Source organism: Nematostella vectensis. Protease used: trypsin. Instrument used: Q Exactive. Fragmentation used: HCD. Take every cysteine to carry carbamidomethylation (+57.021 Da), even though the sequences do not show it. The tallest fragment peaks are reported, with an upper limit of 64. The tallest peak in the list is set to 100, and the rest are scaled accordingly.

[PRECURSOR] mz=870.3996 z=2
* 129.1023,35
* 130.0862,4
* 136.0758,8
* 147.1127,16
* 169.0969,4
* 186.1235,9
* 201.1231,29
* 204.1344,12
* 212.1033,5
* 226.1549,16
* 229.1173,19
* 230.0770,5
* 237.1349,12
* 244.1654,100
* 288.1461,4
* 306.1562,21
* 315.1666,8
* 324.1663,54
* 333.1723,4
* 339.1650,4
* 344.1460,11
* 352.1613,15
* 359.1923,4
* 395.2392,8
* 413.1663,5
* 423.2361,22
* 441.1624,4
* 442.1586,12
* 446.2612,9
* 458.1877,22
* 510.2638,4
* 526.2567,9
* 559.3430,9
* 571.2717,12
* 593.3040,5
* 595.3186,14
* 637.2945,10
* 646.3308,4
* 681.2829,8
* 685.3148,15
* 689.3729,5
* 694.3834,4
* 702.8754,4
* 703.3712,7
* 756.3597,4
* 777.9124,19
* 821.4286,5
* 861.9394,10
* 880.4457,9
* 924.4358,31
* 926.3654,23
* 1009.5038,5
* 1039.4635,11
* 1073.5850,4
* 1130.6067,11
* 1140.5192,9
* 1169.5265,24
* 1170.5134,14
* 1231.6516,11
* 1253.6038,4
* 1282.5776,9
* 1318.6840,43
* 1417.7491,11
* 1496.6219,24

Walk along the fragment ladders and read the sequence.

The precursor at m/z 870.3996, charge 2+, has a neutral mass of 1738.785 Da.

y ions read from the C-terminal end; the starting point is water plus a proton (19.018):
y1 147.1127: +128.0949 = K
y2 244.1654: +97.0527 = P
y3 359.1923: +115.0269 = D
y5 595.3186: +236.1263 = a gap that may be H + V (this step gives no order)
y6 694.3834: +99.0648 = V
y? 880.4457: +186.0623 = a gap that may be W, or A + D, or E + G (this step gives no order)
y? 1009.5038: +129.0581 = E
y? 1169.5265: +160.0227 = C(+57.02)
Intact peptide (MH+) less the final y ion: 570.27 = a gap of unknown composition

b ladder as read from the N-terminus, with a proton (1.007) as the base:
b2 229.1173: +228.1100 = a gap that may be D + L/I, or E + V, or M + P (this step gives no order)
b3 344.1460: +115.0287 = D
b4 458.1877: +114.0417 = N
b5 571.2717: +113.0840 = L/I
b? 1496.6219: +925.3502 = a gap of unknown composition
Last b -> MH+ - H2O (whole peptide): 225.16 = a gap that may be K + P (this step gives no order)

Partial sequence: [gap 228.1100]DNLCE[gap 186.0623]V[gap 236.1263]DPK. L stands for leucine or isoleucine, which have the same mass.

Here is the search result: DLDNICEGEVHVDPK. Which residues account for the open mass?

228.1100 = DL (calculated 228.111)
186.0623 = GE (calculated 186.064)
236.1263 = HV (calculated 236.127)
Peptide mass: 1738.783 Da (calculated).

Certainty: very high, 99%
Peak assignments:
129.1023  y(1)-H2O
130.0862  y(1)-NH3
147.1127  y(1)
201.1231  a(2)
226.1549  y(2)-H2O
229.1173  b(2)
244.1654  y(2)
344.1460  b(3)
352.1613  HVD internal
359.1923  y(3)
441.1624  b(4)-NH3
458.1877  b(4)
571.2717  b(5)
595.3186  y(5)
694.3834  y(6)
880.4457  y(8)
1009.5038  y(9)
1169.5265  y(10)
1496.6219  b(13)